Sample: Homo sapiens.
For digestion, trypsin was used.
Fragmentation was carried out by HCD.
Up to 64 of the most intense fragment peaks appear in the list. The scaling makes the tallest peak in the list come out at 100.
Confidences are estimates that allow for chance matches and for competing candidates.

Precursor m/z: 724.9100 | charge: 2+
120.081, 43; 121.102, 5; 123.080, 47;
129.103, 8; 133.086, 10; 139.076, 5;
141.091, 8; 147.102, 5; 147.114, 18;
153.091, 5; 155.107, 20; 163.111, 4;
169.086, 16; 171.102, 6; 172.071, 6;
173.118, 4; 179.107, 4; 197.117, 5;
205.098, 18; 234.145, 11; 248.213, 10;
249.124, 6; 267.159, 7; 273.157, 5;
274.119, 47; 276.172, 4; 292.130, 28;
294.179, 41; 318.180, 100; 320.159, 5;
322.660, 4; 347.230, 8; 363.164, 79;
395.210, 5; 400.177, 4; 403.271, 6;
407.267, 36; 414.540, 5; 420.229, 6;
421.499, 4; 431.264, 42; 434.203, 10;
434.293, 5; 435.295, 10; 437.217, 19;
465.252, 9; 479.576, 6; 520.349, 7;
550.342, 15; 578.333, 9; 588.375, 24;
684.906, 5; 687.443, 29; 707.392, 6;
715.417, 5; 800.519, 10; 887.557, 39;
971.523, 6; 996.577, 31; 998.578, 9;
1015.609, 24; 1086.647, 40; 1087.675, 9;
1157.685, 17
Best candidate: [Carbamyl]-TFAAQSLVQLLSK
How sure: almost certain, 99%
Modifications: carbamylation on the N-terminus | Molecular formula: C65H109N17O20 | Matched intensity: 42% | Backbone bonds with an ion: 10 of 12 | Protein: Condensin-2 complex subunit D3 (NCAPD3, P42695) | Position in protein: 372-384 | Taxon: Homo sapiens | Measured neutral mass: 1447.805 Da | Order taken from the database: T1-F2, Q9-L10
What each peak is: b3 363.164, b2-H2O 274.119, immonium F 120.081, y10 1086.647, y8 887.557, y6 687.443, b2 292.130, y9 1015.609, y5 588.375, y1 147.114, y11 1157.685, y2 234.145, b4 434.203, y7 800.519, y9-NH3 998.578, y1-H2O 129.103, y3 347.230